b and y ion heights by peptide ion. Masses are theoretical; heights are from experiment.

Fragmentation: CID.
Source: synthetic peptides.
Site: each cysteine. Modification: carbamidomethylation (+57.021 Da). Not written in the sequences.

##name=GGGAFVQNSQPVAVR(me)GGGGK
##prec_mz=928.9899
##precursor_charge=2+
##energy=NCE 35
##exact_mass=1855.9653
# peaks
  375.199 : 5 "y5"
  390.177 : 5 "b5"
  456.275 : 2 "y10++"
  489.246 : 7 "b6"
  545.315 : 13 "y6"
  617.304 : 4 "b7"
  620.841 : 1 "y13++"
  644.384 : 10 "y7"
  684.871 : 6 "y14++"
  715.421 : 26 "y8"
  731.347 : 2 "b8"
  734.405 : 10 "y15++"
  798.916 : 1 "b17++"
  807.939 : 9 "y16++"
  814.489 : 3 "y9"
  818.379 : 4 "b9"
  827.426 : 1 "b18++"
  843.458 : 4 "y17++"
  855.937 : 2 "b19++"
  871.968 : 11 "y18++"
  900.479 : 4 "y19++"
  911.542 : 100 "y10"
  946.438 : 5 "b10"
  1039.601 : 15 "y11"
  1126.633 : 25 "y12"
  1142.559 : 4 "b12"
  1213.596 : 3 "b13"
  1240.676 : 34 "y13"
  1312.664 : 4 "b14"
  1368.734 : 25 "y14"
  1467.803 : 7 "y15"
  1482.781 : 5 "b15"
  1596.824 : 1 "b17"
  1614.871 : 1 "y16"

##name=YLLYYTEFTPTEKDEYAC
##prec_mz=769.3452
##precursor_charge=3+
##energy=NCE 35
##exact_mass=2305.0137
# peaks
  250.086 : 6 "y2"
  277.155 : 11 "b2"
  390.239 : 9 "b3"
  413.149 : 9 "y3"
  457.682 : 4 "y7++"
  508.205 : 4 "y8++"
  542.192 : 11 "y4"
  553.302 : 19 "b4"
  556.732 : 74 "y9++"
  607.256 : 26 "y10++"
  657.218 : 6 "y5"
  680.790 : 23 "y11++"
  716.365 : 100 "b5"
  745.311 : 43 "y12++"
  785.313 : 4 "y6"
  795.835 : 4 "y13++"
  817.413 : 15 "b6"
  825.409 : 9 "b13++"
  877.367 : 15 "y14++"
  882.922 : 19 "b14++"
  914.356 : 2 "y7"
  946.456 : 9 "b7"
  947.443 : 45 "b15++"
  958.898 : 30 "y15++"
  1015.404 : 47 "y8"
  1028.975 : 66 "b16++"
  1064.494 : 45 "b17++"
  1071.982 : 6 "y17++"
  1093.524 : 11 "b8"
  1112.456 : 23 "y9"
  1194.572 : 21 "b9"
  1360.573 : 15 "y11"

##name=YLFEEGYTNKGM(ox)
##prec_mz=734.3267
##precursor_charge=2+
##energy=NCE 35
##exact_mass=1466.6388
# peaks
  223.075 : 6 "y2"
  277.155 : 35 "b2"
  351.170 : 13 "y3"
  424.223 : 13 "b3"
  458.197 : 2 "y8++"
  465.213 : 29 "y4"
  522.719 : 1 "y9++"
  553.266 : 16 "b4"
  566.260 : 72 "y5"
  596.253 : 68 "y10++"
  651.804 : 2 "b11++"
  652.795 : 6 "y11++"
  682.308 : 26 "b5"
  739.330 : 3 "b6"
  786.345 : 100 "y7"
  902.393 : 23 "b7"
  915.388 : 63 "y8"
  1003.441 : 10 "b8"
  1044.430 : 40 "y9"
  1117.484 : 5 "b9"
  1191.499 : 49 "y10"
  1245.579 : 19 "b10"
  1302.600 : 15 "b11"
  1304.583 : 1 "y11"

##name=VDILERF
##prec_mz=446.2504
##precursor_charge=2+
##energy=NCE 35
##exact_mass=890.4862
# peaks
  166.086 : 17 "y1"
  215.103 : 41 "b2"
  282.661 : 1 "y4++"
  322.187 : 20 "y2"
  328.187 : 44 "b3"
  339.203 : 24 "y5++"
  363.711 : 16 "b6++"
  396.716 : 5 "y6++"
  451.230 : 26 "y3"
  564.314 : 89 "y4"
  570.313 : 5 "b5"
  677.398 : 100 "y5"
  726.414 : 27 "b6"
  792.425 : 13 "y6"

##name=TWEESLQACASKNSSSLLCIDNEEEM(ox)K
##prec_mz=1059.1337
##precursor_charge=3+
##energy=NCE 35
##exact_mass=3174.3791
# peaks
  341.142 : 2 "y5++"
  417.177 : 3 "b3"
  423.191 : 4 "y3"
  546.219 : 3 "b4"
  552.233 : 8 "y4"
  592.234 : 3 "y9++"
  633.251 : 1 "b5"
  648.776 : 4 "y10++"
  681.276 : 6 "y5"
  705.318 : 3 "y11++"
  746.336 : 4 "b6"
  753.338 : 2 "b13++"
  792.350 : 1 "y13++"
  795.319 : 21 "y6"
  796.854 : 9 "b14++"
  835.866 : 2 "y14++"
  840.370 : 3 "b15++"
  874.394 : 13 "b7"
  883.886 : 7 "b16++"
  892.888 : 8 "y15++"
  910.346 : 66 "y7"
  940.428 : 13 "b17++"
  945.431 : 8 "b8"
  956.935 : 10 "y16++"
  996.970 : 41 "b18++"
  1000.451 : 13 "y17++"
  1023.430 : 41 "y8"
  1035.970 : 9 "y18++"
  1076.985 : 5 "b19++"
  1105.462 : 4 "b9"
  1115.985 : 13 "y19++"
  1133.528 : 23 "b20++"
  1151.503 : 21 "y20++"
  1176.499 : 6 "b10"
  1183.461 : 100 "y9"
  1191.041 : 22 "b21++"
  1215.533 : 16 "y21++"
  1248.062 : 6 "b22++"
  1263.531 : 6 "b11"
  1272.075 : 12 "y22++"
  1296.545 : 47 "y10"
  1312.584 : 29 "b23++"
  1315.591 : 12 "y23++"
  1377.105 : 31 "b24++"
  1380.112 : 13 "y24++"
  1391.626 : 5 "b12"
  1409.629 : 7 "y11"
  1441.626 : 14 "b25++"
  1444.633 : 32 "y25++"
  1496.661 : 8 "y12"
  1505.669 : 6 "b13"
  1515.144 : 17 "b26++"
  1583.693 : 3 "y13"
  1592.701 : 4 "b14"
  1670.725 : 1 "y14"
  1679.733 : 4 "b15"
  1766.765 : 2 "b16"
  1784.768 : 1 "y15"
  1879.849 : 4 "b17"
  1992.933 : 3 "b18"

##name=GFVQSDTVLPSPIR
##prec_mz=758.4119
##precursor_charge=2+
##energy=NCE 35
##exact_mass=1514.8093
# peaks
  304.166 : 2 "b3"
  385.256 : 6 "y3"
  432.224 : 1 "b4"
  472.288 : 3 "y4"
  519.256 : 2 "b5"
  569.341 : 100 "y5"
  606.833 : 4 "y11++"
  634.283 : 3 "b6"
  656.367 : 5 "y12++"
  682.425 : 49 "y6"
  735.331 : 3 "b7"
  781.493 : 7 "y7"
  834.399 : 22 "b8"
  882.541 : 6 "y8"
  947.483 : 49 "b9"
  997.568 : 5 "y9"
  1044.536 : 2 "b10"
  1084.600 : 10 "y10"
  1131.568 : 4 "b11"
  1212.658 : 4 "y11"
  1341.705 : 1 "b13"

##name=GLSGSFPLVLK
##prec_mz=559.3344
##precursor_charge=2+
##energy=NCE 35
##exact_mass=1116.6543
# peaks
  171.113 : 14 "b2"
  258.145 : 14 "b3"
  260.197 : 30 "y2"
  285.205 : 3 "y5++"
  315.166 : 9 "b4"
  358.739 : 8 "y6++"
  359.265 : 12 "y3"
  402.198 : 26 "b5"
  430.766 : 5 "y8++"
  472.349 : 9 "y4"
  474.282 : 88 "y9++"
  549.267 : 34 "b6"
  569.402 : 58 "y5"
  646.320 : 7 "b7"
  716.471 : 68 "y6"
  759.404 : 7 "b8"
  803.503 : 33 "y7"
  858.472 : 29 "b9"
  860.524 : 51 "y8"
  947.556 : 100 "y9"
  971.556 : 17 "b10"

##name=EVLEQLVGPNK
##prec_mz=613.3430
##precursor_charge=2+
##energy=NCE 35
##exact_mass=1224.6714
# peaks
  229.118 : 4 "b2"
  261.156 : 1 "y2"
  342.202 : 2 "b3"
  358.208 : 12 "y3"
  415.230 : 100 "y4"
  442.745 : 5 "y8++"
  471.245 : 4 "b4"
  499.287 : 18 "y9++"
  514.298 : 39 "y5"
  548.822 : 1 "y10++"
  599.304 : 3 "b5"
  627.382 : 10 "y6"
  712.388 : 11 "b6"
  755.441 : 17 "y7"
  811.456 : 41 "b7"
  868.477 : 7 "b8"
  884.484 : 14 "y8"
  997.568 : 17 "y9"
  1079.573 : 3 "b10"

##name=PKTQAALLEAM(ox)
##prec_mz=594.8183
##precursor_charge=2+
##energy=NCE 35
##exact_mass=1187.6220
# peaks
  226.155 : 9 "b2"
  237.090 : 45 "y2"
  299.171 : 2 "b6++"
  327.203 : 5 "b3"
  355.713 : 4 "b7++"
  366.133 : 16 "y3"
  412.255 : 4 "b8++"
  455.261 : 12 "b4"
  476.777 : 12 "b9++"
  479.217 : 72 "y4"
  512.295 : 33 "b10++"
  526.298 : 28 "b5"
  546.292 : 20 "y10++"
  597.336 : 3 "b6"
  663.338 : 24 "y6"
  710.420 : 100 "b7"
  734.375 : 13 "y7"
  823.504 : 84 "b8"
  862.434 : 5 "y8"
  952.546 : 72 "b9"
  963.482 : 6 "y9"
  1023.583 : 73 "b10"
  1091.577 : 2 "y10"

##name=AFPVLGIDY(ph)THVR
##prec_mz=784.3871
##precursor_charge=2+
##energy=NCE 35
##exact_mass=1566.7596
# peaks
  274.187 : 1 "y2"
  316.166 : 3 "b3"
  411.246 : 2 "y3"
  415.234 : 3 "b4"
  492.221 : 6 "y7++"
  512.294 : 4 "y4"
  520.732 : 1 "y8++"
  528.318 : 8 "b5"
  577.274 : 7 "y9++"
  585.340 : 4 "b6"
  626.808 : 3 "y10++"
  675.334 : 100 "y11++"
  697.331 : 3 "b12++"
  698.424 : 9 "b7"
  748.869 : 6 "y12++"
  755.324 : 12 "y5"
  813.451 : 2 "b8"
  870.351 : 18 "y6"
  983.435 : 9 "y7"
  1040.456 : 41 "y8"
  1056.480 : 1 "b9"
  1153.540 : 13 "y9"
  1252.609 : 2 "y10"
  1294.587 : 2 "b11"
  1349.661 : 2 "y11"
  1393.655 : 2 "b12"

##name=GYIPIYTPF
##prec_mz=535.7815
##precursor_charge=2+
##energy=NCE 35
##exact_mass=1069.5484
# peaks
  166.086 : 10 "y1"
  221.092 : 7 "b2"
  263.139 : 14 "y2"
  334.176 : 18 "b3"
  364.187 : 66 "y3"
  431.229 : 8 "b4"
  527.250 : 34 "y4"
  544.313 : 4 "b5"
  640.334 : 2 "y5"
  707.376 : 100 "b6"
  737.387 : 42 "y6"
  808.424 : 8 "b7"
  905.477 : 14 "b8"